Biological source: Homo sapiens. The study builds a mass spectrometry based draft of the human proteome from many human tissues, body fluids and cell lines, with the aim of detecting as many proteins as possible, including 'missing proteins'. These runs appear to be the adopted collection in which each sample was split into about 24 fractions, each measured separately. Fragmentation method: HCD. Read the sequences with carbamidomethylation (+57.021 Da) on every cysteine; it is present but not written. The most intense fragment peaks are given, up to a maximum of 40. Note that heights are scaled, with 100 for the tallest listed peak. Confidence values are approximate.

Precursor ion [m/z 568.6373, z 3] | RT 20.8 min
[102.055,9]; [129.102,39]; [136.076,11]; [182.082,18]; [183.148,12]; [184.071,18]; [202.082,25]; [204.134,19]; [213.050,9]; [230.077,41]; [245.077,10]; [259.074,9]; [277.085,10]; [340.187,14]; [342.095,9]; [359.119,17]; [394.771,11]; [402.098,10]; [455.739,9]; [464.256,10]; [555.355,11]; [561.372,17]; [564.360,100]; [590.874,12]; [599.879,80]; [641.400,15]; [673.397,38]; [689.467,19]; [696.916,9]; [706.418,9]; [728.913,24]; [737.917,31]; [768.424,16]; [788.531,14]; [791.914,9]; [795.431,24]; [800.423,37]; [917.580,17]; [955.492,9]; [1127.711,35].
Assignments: 204.134 [y2 +GK]; 561.372 [y5 +TKK]; 689.467 [y6 +K]; 788.531 [y7 +V]; 394.771 [y7++]; 917.580 [y8 +E]; 1127.711 [y10 +PI]; 564.360 [y10++]; 599.879 [y11++ +A]; 673.397 [y12++ +M[Oxidation]]; 737.917 [y13++ +E]; 795.431 [y14++ +D]; 230.077 [b2 +ND]; 359.119 [b3 +E]; 129.102 [y1-H2O]; 555.355 [y10-H2O++]; 590.874 [y11-H2O++]; 641.400 [y12-CH4SO++]; 728.913 [y13-H2O++]; 213.050 [b2-NH3]; 342.095 [b3-NH3]; 202.082 [a2]; 245.077 [int(DE)]; 259.074 [int(EM[Oxidation]-H2O)]; 277.085 [int(EM[Oxidation])]; 340.187 [int(PIE)]; 102.055 [immonium E]
ID: NDEM[Oxidation]APIEVKTKKGK
Confidence: 0.99
Explained intensity: 79% | Protein: 3-ketoacyl-CoA thiolase, mitochondrial (ACAA2, P42765) | Organism: Homo sapiens | Measured neutral mass: 1702.890 Da | Order taken from the database: P6-I7, T11-K13, G14-K15